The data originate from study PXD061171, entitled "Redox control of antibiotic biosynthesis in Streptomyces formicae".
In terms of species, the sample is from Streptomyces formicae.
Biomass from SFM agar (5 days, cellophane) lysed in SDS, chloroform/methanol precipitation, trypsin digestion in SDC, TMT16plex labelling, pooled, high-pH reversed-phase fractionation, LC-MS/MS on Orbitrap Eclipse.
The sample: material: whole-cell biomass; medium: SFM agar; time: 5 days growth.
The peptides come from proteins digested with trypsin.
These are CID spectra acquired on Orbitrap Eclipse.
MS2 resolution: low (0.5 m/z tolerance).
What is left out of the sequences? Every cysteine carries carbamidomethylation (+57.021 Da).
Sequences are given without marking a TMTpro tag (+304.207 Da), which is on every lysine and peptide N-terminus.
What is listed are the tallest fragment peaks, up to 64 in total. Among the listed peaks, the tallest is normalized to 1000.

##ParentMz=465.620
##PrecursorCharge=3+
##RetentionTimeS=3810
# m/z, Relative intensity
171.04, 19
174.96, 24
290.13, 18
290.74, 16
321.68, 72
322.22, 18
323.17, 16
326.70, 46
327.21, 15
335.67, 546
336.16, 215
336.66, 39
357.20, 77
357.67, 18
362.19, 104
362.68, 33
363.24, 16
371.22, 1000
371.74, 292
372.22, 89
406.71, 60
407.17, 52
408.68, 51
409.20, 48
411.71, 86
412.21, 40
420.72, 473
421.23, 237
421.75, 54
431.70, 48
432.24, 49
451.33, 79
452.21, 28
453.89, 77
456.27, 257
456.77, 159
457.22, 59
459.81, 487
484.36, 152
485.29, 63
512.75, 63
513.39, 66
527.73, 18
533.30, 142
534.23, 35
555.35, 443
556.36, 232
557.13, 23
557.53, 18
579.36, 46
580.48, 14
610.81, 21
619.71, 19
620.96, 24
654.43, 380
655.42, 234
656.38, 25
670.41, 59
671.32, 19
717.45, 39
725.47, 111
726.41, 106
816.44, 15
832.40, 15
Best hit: LDHAVALPVR - almost certain
Modifications: only the fixed ones
Molecular formula: C57[13C]7H108N16[15N]2O16
Calculated mass: 1393.8366 Da
Matched intensity: 59%
Cleavages seen: 7 of 9
From protein: Gluconolactonase (KY5_6809, A0A291QJX4)
Position in protein: 225-234
Organism: Streptomyces formicae
Neutral mass: 1393.838 Da
Order not shown by the fragments: L1-D2, P8-V9
Labelled peaks: 371.22 y(3)+, 484.36 y(4)+, 555.35 y(5)+, 654.43 y(6)+, 725.47 y(7)+, 431.70 y(8)++, 533.30 b(2)+, 670.41 b(3)+, 335.67 b(3)++, 420.72 b(5)++, 456.27 b(6)++, 512.75 b(7)++, 610.81 b(9)++, 411.71 b(5)-H2O++, 459.81 p-H2O+++, 485.29 y(4)+ 13C, 534.23 b(2)+ 13C, 671.32 b(3)+ 13C